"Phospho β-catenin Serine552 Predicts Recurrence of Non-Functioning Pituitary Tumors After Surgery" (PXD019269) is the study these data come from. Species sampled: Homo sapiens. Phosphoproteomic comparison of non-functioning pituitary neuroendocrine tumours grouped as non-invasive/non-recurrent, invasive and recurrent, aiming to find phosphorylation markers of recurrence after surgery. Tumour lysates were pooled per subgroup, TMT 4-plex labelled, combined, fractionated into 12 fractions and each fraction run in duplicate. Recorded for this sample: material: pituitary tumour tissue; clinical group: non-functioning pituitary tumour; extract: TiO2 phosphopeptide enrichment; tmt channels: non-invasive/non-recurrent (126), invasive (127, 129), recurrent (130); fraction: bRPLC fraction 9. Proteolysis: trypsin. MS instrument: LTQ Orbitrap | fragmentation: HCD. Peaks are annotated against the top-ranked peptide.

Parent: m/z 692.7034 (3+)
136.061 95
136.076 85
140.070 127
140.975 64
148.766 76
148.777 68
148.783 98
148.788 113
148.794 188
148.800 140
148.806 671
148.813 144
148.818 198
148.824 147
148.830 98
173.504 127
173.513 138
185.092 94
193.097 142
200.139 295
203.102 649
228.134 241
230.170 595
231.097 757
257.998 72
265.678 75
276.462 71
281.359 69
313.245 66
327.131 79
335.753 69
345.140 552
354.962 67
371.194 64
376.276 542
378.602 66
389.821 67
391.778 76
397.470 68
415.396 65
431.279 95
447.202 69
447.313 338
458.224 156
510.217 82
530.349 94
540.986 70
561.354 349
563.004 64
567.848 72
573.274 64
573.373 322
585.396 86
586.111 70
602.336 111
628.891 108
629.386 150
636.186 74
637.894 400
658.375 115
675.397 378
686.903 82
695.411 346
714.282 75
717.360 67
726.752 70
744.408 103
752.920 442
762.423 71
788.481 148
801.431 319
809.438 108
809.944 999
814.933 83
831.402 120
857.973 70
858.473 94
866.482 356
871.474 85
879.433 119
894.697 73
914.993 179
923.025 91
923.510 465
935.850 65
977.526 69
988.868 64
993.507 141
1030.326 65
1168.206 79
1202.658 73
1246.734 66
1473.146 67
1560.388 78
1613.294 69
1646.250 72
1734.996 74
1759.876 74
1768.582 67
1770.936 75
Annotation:
376.276 → y_1 +K[TMT6plex]
447.313 → y_2 +A
561.354 → y_3 +N
675.397 → y_4 +N
788.481 → y_5 +L
573.373 → y_6++ +K[TMT6plex]
637.894 → y_7++ +E
695.411 → y_8++ +D
752.920 → y_9++ +D
809.944 → y_10++ +N
866.482 → y_11++ +L
923.510 → y_12++ +N
231.097 → b_2 +TE
345.140 → b_3 +N
458.224 → b_4 +L
658.375 → y_4-NH3
628.891 → y_7-H2O++
629.386 → y_7-NH3++
744.408 → y_9-NH3++
801.431 → y_10-NH3++
857.973 → y_11-NH3++
914.993 → y_12-NH3++
327.131 → b_3-H2O
203.102 → a_2
200.139 → internal-NL-CO
228.134 → internal-NL
602.336 → internal-DEK[TMT6plex]
717.360 → internal-DDEK[TMT6plex]
230.170 → tag ion
858.473 → y_11-NH3++ iso1
Suggested sequence: TENLNDDEK[TMT6plex]LNNAK[TMT6plex]
Probability: 99%
Mods: a TMT 6/10/11-plex tag on K9 and a TMT 6/10/11-plex tag on K14
Chemical formula: C81[13C]8H148N22[15N]2O32
Calculated monoisotopic mass: 2075.0901 Da
Precursor error: -0.8 ppm
Matched intensity: 59%
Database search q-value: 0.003
Taxon: Homo sapiens
Precursor neutral mass: 2075.088 Da